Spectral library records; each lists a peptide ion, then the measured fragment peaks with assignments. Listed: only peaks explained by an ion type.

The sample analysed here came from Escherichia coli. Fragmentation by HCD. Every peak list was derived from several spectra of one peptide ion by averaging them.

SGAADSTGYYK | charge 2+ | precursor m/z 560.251
129.066 10 int GA
129.102 38 y1-H2O
130.087 10 y1-NH3
136.076 18 imm. Y
141.066 3 int TG-H2O
143.082 15 int AA
145.061 100 b2
147.113 21 y1
159.077 3 int TG
187.071 4 int AD
198.087 6 b3-H2O
200.103 4 int GAA
216.098 83 b3
258.108 6 int AAD
259.139 5 a4
287.135 6 b4
292.165 6 y2-H2O
310.176 31 y2
322.140 3 int TGY
361.136 3 int DSTG
384.151 3 b5-H2O
402.160 3 b5
473.239 7 y3
530.262 15 y4
631.309 12 y5
700.326 3 y6-H2O
718.341 29 y6
815.356 5 y7-H2O
833.368 44 y7
886.395 4 y8-H2O
904.405 35 y8
975.441 9 y9
1032.456 4 y10
1033.472 3 y10 M+1
Estimated probability: 0.99

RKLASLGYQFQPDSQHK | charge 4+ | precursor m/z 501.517
147.114 24 y1
266.163 11 y2-H2O
284.174 18 y2
356.176 16 y6 2+
411.696 8 y7-NH3 2+
445.271 17 b8 2+
499.265 22 y4
509.300 41 b9 2+
565.239 15 int PDSQH
582.833 8 b10 2+
614.296 10 y5
693.336 11 y6-H2O
711.347 100 y6
726.465 12 b7
822.381 16 y7-NH3
889.528 11 b8
986.477 7 y8
1017.583 10 b9
Estimated probability: 0.99